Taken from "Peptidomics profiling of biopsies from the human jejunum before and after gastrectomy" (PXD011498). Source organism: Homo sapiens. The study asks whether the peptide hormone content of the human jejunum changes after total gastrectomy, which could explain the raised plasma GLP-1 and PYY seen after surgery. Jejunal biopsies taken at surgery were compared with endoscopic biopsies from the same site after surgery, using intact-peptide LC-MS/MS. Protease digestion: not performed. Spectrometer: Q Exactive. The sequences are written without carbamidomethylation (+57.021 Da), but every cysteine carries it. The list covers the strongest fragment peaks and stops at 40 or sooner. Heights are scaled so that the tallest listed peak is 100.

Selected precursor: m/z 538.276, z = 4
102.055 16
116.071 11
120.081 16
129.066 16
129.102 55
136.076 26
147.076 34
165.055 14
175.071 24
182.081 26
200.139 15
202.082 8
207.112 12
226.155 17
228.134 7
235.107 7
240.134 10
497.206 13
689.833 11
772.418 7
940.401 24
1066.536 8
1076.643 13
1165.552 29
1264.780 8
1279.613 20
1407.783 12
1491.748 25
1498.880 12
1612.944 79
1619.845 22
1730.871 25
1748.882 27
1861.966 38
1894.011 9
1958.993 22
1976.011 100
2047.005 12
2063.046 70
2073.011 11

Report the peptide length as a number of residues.
Residue count: 19.

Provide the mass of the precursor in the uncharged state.
The value is 2149.075 Da, the product of (m/z − 1.00728) and 4.

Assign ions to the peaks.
{"182.081": "y_1 +Y", "497.206": "y_4 +PSM", "940.401": "y_8", "1165.552": "y_10 +PK", "689.833": "y_12++ +VN", "1491.748": "y_13 +I", "1619.845": "y_14 +K", "1748.882": "y_15 +E", "1861.966": "y_16 +L", "1976.011": "y_17 +N", "2063.046": "y_18 +S", "175.071": "b_2 +SS", "772.418": "b_7", "1730.871": "y_15-H2O", "1958.993": "y_17-NH3", "147.076": "a_2", "200.139": "NL-CO internal", "202.082": "SN internal", "226.155": "PK internal", "228.134": "NL internal", "102.055": "immonium E", "136.076": "immonium Y"}

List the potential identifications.
SSNLEKIVNPKGEEKPSMY
Posterior probability: 0.99

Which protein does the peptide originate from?
Proteasome activator complex subunit 2 (PSME2, Q9UL46), residues 221 to 239.

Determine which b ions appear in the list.
b2 and b7.